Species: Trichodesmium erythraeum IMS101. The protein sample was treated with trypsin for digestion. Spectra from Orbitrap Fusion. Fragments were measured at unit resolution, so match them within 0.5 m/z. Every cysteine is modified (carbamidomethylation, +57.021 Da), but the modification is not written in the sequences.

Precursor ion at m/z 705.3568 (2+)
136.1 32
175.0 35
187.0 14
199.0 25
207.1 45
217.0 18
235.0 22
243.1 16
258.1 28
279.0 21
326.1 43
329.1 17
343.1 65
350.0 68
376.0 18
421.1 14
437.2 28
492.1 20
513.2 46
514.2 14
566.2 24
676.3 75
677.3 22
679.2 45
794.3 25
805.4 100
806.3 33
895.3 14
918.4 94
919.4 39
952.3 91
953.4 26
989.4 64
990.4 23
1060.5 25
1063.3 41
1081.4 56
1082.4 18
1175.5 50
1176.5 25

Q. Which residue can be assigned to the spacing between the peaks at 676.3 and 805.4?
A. The gap comes to 129.1. The residue that fits is glutamate (E), residue mass 129.0.

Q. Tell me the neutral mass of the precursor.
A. Taking the proton mass 1.00728 off the m/z and then multiplying by 2 gives 1408.699 Da.

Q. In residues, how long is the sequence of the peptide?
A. It has 13 residues.

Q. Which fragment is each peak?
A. 175.0 [y1 +R] | 343.1 [y3 +PA] | 513.2 [y5 +GI] | 676.3 [y6 +Y] | 805.4 [y7 +E] | 918.4 [y8 +I] | 989.4 [y9 +A] | 1060.5 [y10 +A] | 1175.5 [y11 +D] | 235.0 [b2 +AY] | 350.0 [b3 +D] | 421.1 [b4 +A] | 492.1 [b5 +A] | 326.1 [y3-NH3] | 217.0 [b2-H2O] | 207.1 [a2] | 136.1 [imm(Y)] | 514.2 [y5 iso1] | 677.3 [y6 iso1] | 806.3 [y7 iso1] | 919.4 [y8 iso1] | 990.4 [y9 iso1] | 1176.5 [y11 iso1]

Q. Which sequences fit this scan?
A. AYDAAIEYGIPAR
Confidence in the match: very strong

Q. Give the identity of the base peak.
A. Ion: y7. m/z: 805.4. Corresponds to the last 7 residues (EYGIPAR), charge 1+.

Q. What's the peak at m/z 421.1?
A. At m/z 421.1: b4, corresponding to the first 4 residues (AYDA), charge 1+.

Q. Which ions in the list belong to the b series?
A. b2, b3, b4 and b5.